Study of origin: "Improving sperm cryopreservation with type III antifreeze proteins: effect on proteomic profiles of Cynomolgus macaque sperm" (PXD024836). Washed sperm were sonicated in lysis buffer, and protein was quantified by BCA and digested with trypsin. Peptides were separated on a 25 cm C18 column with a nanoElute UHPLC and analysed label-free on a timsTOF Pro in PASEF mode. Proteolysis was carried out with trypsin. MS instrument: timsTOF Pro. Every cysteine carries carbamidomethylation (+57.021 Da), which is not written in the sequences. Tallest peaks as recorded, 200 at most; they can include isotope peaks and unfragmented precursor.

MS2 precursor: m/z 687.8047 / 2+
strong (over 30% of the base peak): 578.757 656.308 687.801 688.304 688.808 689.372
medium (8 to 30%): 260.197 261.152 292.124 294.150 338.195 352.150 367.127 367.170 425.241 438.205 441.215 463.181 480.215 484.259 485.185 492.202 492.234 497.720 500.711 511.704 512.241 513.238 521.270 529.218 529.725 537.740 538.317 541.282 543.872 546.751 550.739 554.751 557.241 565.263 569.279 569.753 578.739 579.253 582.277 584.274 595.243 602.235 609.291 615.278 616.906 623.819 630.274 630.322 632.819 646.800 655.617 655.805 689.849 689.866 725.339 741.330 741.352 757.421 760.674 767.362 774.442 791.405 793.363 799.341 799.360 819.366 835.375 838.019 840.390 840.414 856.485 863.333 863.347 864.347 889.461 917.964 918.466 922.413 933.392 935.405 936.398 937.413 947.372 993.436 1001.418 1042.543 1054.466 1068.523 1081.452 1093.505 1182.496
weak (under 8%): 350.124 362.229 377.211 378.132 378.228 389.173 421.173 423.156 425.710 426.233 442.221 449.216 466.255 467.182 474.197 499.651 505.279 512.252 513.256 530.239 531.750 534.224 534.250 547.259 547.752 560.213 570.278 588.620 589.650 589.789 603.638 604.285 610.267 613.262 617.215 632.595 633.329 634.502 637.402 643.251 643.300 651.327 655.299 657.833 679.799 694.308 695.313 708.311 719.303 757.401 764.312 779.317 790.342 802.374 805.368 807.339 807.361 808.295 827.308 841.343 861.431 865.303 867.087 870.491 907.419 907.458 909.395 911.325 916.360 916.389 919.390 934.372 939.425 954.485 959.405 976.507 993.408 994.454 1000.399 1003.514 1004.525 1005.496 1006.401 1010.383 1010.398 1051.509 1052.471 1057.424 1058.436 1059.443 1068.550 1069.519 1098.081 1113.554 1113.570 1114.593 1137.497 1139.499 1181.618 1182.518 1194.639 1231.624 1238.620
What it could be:
1. FAVGHGSYDFM(ox)K: 99%
Mods: oxidation on M11 | Molecular formula: C63H87N15O18S | Calculated mass: 1373.6074 Da | Bonds covered: 9 of 11 | Measured neutral mass: 1373.595 Da | Residues whose order the peaks leave open: F1-A2, M11-K12
Annotated peaks: 656.31 (b7), 688.81 (p²⁺ iso2), 687.80 (p²⁺), 578.76 (y10²⁺), 688.30 (p²⁺ iso1), 569.75 (y10-H2O²⁺), 529.22 (y9²⁺), 655.81 (p-CH4SO²⁺), 1081.45 (b10), 441.22 (y3), 484.26 (a5), 569.28 (b6), 993.44 (y9-CH4SO), 819.37 (b8), 500.71 (y8²⁺), 294.15 (y2), 546.75 (y10-CH4SO²⁺), 863.35 (y7), 492.20 (y8-NH3²⁺), 541.28 (a6), 799.36 (y7-CH4SO), 1000.40 (y8), 719.30 (y5), 1059.44 (y9 iso2), 512.25 (b5), 1057.42 (y9), 916.39 (b9-H2O), 1058.44 (y9 iso1), 442.22 (y3 iso1), 570.28 (b6 iso1)